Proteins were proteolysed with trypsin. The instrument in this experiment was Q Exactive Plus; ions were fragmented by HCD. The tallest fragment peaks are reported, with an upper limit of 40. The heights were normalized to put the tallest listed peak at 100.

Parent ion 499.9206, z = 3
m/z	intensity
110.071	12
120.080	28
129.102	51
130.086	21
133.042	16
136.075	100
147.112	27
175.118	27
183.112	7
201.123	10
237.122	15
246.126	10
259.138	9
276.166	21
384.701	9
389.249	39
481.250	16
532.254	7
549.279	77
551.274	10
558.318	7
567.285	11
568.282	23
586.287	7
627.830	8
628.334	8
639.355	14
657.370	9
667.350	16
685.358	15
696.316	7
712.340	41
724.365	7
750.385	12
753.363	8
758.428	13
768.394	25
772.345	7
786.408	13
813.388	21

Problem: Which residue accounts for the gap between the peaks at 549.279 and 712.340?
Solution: Subtraction gives 163.061, which matches the residue mass of tyrosine (Y) (163.063).

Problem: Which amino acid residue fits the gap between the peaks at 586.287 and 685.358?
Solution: With a residue mass of 99.068, valine (V) matches the gap of 99.071.

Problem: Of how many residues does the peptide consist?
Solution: 12 amino acid residues.

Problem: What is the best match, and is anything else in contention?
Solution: ENVRSVTYC[+57.0215]ITR [99%]

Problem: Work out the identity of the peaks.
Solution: 175.118 is y(1) +R | 276.166 is y(2) +T | 389.249 is y(3) +I | 549.279 is y(4) +C[+57.0215] | 712.340 is y(5) +Y | 813.388 is y(6) +T | 627.830 is y(10)++ | 586.287 is b(5) | 685.358 is b(6) +V | 786.408 is b(7) +T | 259.138 is y(2)-NH3 | 532.254 is y(4)-NH3 | 481.250 is b(4)-H2O | 568.282 is b(5)-H2O | 667.350 is b(6)-H2O | 768.394 is b(7)-H2O | 384.701 is b(7)-H2O++ | 183.112 is int VT-H2O | 201.123 is int VT | 133.042 is imm(C(cam)) | 136.075 is imm(Y) | 628.334 is y(10)++ isotope

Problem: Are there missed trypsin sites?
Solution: The number of missed sites is 1: after R4.

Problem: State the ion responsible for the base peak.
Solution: m/z 136.075 is labelled imm(Y), which refers to the immonium ion of tyrosine.

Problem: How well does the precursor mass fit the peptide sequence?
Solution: Error in ppm: -0.4 (calculated m/z 499.9208).

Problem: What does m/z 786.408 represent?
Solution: The peak at m/z 786.408 is assigned to b(7), which represents the first 7 residues (ENVRSVT), charge 1+.